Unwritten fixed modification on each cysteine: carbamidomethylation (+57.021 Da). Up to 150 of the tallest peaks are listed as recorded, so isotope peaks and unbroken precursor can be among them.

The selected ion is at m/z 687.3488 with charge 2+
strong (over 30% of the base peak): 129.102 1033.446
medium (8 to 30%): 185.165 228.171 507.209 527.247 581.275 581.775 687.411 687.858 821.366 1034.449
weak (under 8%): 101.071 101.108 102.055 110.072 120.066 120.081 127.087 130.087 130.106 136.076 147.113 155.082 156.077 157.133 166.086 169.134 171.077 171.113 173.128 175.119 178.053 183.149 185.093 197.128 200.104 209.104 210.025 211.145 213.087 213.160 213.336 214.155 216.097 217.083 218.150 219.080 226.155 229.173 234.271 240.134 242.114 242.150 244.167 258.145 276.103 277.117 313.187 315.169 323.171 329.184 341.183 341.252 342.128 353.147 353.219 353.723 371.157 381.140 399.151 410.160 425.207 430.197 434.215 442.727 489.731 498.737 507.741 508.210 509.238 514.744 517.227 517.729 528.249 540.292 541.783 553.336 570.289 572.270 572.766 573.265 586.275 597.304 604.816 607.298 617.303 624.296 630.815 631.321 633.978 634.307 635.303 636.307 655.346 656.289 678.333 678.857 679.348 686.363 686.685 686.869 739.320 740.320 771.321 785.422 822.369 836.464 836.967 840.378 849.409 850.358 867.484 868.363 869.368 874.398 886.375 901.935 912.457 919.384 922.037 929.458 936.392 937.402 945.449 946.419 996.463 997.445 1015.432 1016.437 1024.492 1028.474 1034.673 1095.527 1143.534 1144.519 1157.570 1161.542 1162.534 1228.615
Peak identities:
101.108  immonium K
102.055  immonium E
120.081  immonium F
166.086  y1
185.093  int(PN(+0.98)-CO)
185.165  a2
213.087  int(PN(+0.98))
213.160  b2
226.155  int(KP)
228.171  int(VK)
229.173  int(VK) isotope
240.134  int(EK-H2O)
258.145  int(EK)
277.117  y2-H2O
341.183  int(KPN(+0.98))
341.252  b3
342.128  int(PDE)
399.151  int(PN(+0.98)GE)
410.160  y3
507.209  y4
508.210  y4 isotope
517.227  y9^2
517.729  y9^2 isotope
527.247  int(PN(+0.98)GEK)
528.249  int(PN(+0.98)GEK) isotope
540.292  b10^2
553.336  b5
572.270  y10-H2O^2
572.766  y10-NH3^2
573.265  y10-NH3^2 isotope
581.275  y10^2
581.775  y10^2 isotope
604.816  b11^2
624.296  int(PN(+0.98)GEKP)
630.815  y11^2
631.321  y11^2 isotope
635.303  y5
636.307  y5 isotope
821.366  y7
822.369  y7 isotope
936.392  y8
937.402  y8 isotope
1015.432  y9-H2O
1016.437  y9-H2O isotope
1033.446  y9
1034.449  y9 isotope
1143.534  y10-H2O
1144.519  y10-NH3
1161.542  y10
Possible sequences:
#1 IVKPN(+0.98)GEKPDEF: 0.99
Precursor error: -3.2 ppm
Source protein: Small ribosomal subunit protein eS7 (RPS7, P62081)
Residues: 8-19
Species: Homo sapiens
Residues whose order the peaks leave open: G6-E7

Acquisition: The origin of the sample is Homo sapiens. Recorded for this sample: material: lung tissue; clinical group: lung adenocarcinoma tumor; method: nanoLC-MS/MS, Q Exactive Plus, data-dependent, label-free. Note that fragmentation was by HCD.